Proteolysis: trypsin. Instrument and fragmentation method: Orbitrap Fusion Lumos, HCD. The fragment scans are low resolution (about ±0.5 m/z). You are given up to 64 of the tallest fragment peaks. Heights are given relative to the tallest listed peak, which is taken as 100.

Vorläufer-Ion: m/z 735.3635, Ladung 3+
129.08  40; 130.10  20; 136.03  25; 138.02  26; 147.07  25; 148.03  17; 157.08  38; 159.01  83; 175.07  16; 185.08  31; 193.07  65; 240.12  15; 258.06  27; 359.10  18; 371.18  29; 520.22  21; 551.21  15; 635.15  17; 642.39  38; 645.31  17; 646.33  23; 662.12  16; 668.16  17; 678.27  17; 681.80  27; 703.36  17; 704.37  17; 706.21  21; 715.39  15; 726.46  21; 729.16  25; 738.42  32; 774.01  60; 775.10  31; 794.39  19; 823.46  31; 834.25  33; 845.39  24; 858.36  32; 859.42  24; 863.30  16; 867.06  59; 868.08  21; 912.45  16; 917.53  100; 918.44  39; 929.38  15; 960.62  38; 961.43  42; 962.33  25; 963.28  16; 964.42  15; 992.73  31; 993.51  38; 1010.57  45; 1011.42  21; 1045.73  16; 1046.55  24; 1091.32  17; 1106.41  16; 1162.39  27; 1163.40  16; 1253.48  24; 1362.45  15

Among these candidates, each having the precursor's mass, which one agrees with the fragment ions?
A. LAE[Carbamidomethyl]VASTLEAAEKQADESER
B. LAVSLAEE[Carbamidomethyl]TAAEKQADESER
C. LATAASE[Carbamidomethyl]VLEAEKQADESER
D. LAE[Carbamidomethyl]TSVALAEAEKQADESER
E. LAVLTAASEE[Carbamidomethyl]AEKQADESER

Answer: D (LAE[Carbamidomethyl]TSVALAEAEKQADESER).

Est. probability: 90%
Annotated peaks: y1 +R = 175.07, y4 +ESE = 520.22, y5 +D = 635.15, y6 +A = 706.21, y7 +Q = 834.25, y9 +EK = 1091.32, y10 +A = 1162.39, y11²⁺ +E = 646.33, y12 +A = 1362.45, y12²⁺ = 681.80, y13²⁺ +L = 738.42, y14²⁺ +A = 774.01, y15²⁺ +V = 823.46, y16²⁺ +S = 867.06, y17²⁺ +T = 917.53, y18²⁺ +E[Carbamidomethyl] = 1010.57, y19²⁺ +A = 1045.73, b2 +LA = 185.08, b3 +E[Carbamidomethyl] = 371.18, a2 or y1-H2O = 157.08, y10 M+1 = 1163.40